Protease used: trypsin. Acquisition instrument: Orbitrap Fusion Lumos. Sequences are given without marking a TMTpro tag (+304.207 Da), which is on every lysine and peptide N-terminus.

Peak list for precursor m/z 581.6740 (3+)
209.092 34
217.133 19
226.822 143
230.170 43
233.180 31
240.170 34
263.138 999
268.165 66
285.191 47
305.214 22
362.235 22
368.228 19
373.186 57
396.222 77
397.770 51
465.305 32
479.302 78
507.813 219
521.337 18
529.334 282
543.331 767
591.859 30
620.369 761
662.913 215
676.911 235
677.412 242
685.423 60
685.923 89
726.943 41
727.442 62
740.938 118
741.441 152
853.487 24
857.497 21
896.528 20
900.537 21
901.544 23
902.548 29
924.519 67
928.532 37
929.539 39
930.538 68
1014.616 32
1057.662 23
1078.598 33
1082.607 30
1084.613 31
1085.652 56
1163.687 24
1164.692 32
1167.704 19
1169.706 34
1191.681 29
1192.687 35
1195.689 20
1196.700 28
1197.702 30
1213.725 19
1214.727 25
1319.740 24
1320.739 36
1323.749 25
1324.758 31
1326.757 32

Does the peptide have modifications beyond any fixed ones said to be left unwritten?
Modifications to report: none.

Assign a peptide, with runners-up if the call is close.
GKYGAPGLQPF
Reliability: confident
Other contenders: n/a

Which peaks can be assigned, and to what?
263.14 y(2)+, 268.17 PGL internal, 305.21 cleaved tag, 362.24 b(1)+, 373.19 y(3)-H2O+, 396.22 PGLQ internal, 397.77 b(2)++, 479.30 b(3)++, 507.81 b(4)++, 543.33 b(5)++, 591.86 b(6)++, 620.37 b(7)++, 676.91 b(8)++, 677.41 b(8)++ iso1, 740.94 b(9)++, 741.44 b(9)++ iso1, 1014.62 b(4)+, 1057.66 a(5)+, 1085.65 b(5)+, 1164.69 b(6)-H2O+

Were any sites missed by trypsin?
Yes, 1; the enzyme did not cut after K2.

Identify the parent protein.
Copper-containing nitrite reductase (Bd2608, Q6MK08), residues 193 to 203.

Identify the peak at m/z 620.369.
Ion b(7)++ is the peak at m/z 620.369: the first 7 residues (GKYGAPG), charge 2+.